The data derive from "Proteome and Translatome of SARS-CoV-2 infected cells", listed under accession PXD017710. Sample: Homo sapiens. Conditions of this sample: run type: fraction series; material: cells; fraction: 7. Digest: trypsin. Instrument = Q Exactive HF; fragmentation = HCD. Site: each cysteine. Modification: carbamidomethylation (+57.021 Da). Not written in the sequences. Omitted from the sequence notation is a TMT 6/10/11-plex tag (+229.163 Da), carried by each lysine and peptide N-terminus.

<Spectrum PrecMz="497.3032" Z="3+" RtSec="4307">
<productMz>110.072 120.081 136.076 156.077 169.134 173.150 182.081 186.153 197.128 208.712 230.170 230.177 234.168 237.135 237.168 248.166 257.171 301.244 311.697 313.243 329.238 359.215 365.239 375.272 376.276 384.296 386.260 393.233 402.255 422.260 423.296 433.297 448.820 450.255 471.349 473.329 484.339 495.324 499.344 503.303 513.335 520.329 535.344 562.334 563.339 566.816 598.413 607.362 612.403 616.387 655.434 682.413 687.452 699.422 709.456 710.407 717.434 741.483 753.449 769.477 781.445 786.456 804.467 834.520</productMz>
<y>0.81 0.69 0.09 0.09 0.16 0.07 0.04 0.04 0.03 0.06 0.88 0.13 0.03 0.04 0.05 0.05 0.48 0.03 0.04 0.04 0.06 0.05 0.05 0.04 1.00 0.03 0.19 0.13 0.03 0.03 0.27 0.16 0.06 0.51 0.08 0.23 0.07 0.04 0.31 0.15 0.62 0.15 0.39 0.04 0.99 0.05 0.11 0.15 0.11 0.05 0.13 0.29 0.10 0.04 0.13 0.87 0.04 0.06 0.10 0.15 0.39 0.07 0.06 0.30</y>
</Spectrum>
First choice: YGLFAPVHK
Confidence: 99%
Modified residues: only the fixed ones
Molecular formula: C67[13C]8H114N14[15N]2O15
Monoisotopic mass: 1488.8859 Da
Precursor error: +1.3 ppm
Cleavages seen: 8 of 8
Protein match: CAP-Gly domain-containing linker protein 1 (CLIP1, P30622)
Protein's organism: Homo sapiens
Neutral mass: 1488.888 Da
Order taken from the database: none
Interpreted peaks: immonium H = 110.072 | immonium F = 120.081 | immonium Y = 136.076 | int PV-CO = 169.134 | int PV = 197.128 | cleaved tag = 230.170 | int VH = 237.135 | y2^2 = 257.171 | a1 = 365.239 | y1 = 376.276 | b1 = 393.233 | a2 = 422.260 | b2 = 450.255 | y2-H2O = 495.324 | y2 = 513.335 | a3 = 535.344 | b3 = 563.339 | y3 = 612.403 | a4 = 682.413 | y4 = 709.456 | b4 = 710.407 | a5 = 753.449 | b5 = 781.445